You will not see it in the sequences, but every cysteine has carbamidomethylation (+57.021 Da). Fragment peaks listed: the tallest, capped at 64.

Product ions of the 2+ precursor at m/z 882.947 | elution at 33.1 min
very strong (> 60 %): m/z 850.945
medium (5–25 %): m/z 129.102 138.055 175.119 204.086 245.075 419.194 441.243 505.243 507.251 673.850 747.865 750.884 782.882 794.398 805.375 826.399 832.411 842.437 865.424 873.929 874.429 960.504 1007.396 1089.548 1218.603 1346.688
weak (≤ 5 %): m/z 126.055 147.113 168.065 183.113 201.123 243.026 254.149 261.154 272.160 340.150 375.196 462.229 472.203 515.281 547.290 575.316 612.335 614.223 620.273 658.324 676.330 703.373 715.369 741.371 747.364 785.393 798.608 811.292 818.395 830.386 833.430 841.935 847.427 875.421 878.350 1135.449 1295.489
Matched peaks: 175.119 y1 +R | 375.196 y3 +AE | 462.229 y4 +S | 575.316 y5 +L | 703.373 y6 +Q | 832.411 y7 +E | 960.504 y8 +K | 1089.548 y9 +E | 1218.603 y10 +E | 1346.688 y11 +K | 673.850 y11(2+) | 747.364 y12(2+) +M[Oxidation] | 782.882 y13(2+) +A | 826.399 y14(2+) +S | 201.123 b2 +IS | 272.160 b3 +A | 419.194 b4 +M[Oxidation] | 547.290 b5 +K | 676.330 b6 +E | 805.375 b7 +E | 715.369 y12-CH4SO(2+) | 750.884 y13-CH4SO(2+) | 794.398 y14-CH4SO(2+) | 183.113 b2-H2O | 254.149 b3-H2O | 612.335 b6-CH4SO | 658.324 b6-H2O | 741.371 b7-CH4SO | 850.945 precursor-CH4SO(2+) | 873.929 precursor-H2O(2+) | 874.429 precursor-NH3(2+) | 515.281 int(KEEK)
Possible sequences:
- ISAM[Oxidation]KEEKEQLSAER, 0.99
Mods: oxidation on M4
Molecular formula: C72H125N21O28S
Protein: Structural maintenance of chromosomes protein 3 (SMC3, Q9UQE7)
Protein positions: 281-295
Taxon: Homo sapiens
Stretches of unproven order: A13-E14

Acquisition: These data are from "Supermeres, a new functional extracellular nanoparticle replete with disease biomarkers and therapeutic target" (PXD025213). Sample: Homo sapiens. Proteolysis was carried out with trypsin. Which instrument and fragmentation? Q Exactive Plus and HCD.